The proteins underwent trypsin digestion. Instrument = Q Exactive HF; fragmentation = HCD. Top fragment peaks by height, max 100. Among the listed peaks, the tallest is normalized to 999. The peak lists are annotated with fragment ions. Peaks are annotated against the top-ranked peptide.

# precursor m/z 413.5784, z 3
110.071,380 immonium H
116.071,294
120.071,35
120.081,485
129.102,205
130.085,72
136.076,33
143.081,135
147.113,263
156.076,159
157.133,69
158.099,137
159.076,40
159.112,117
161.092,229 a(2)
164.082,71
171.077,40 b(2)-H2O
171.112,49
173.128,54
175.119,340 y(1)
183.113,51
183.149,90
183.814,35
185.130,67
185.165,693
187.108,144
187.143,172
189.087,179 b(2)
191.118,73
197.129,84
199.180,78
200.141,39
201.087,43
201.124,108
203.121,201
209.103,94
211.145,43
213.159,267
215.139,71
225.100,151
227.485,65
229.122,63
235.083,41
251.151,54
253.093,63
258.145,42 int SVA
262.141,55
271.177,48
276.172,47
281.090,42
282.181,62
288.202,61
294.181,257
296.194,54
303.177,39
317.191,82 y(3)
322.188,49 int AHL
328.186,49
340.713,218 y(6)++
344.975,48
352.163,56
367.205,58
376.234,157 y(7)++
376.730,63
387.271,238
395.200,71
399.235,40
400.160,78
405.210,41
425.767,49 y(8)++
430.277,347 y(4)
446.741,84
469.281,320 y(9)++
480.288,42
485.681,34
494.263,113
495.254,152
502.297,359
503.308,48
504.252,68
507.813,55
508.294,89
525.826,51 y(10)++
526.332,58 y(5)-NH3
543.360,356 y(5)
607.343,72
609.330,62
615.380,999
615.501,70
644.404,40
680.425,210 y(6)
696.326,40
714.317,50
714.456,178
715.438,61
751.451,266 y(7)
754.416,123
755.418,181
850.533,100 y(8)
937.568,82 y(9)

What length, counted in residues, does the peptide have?
Residue count: 12.

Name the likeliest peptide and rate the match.
STISVAHLLAAR
Posterior probability: 99%

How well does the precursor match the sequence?
Calculated m/z: 413.5787; error: -0.7 ppm.

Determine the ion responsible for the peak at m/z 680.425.
The peak at m/z 680.425 is assigned to y(6), which represents the last 6 residues (HLLAAR), charge 1+.

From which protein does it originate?
Family with sequence similarity 98 member A (FAM98A, F1N0S9), residues 261 to 272 (shared; other genes: 1).

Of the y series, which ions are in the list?
y1, y3, y4, y5, y6, y7, y8, y9 and y10.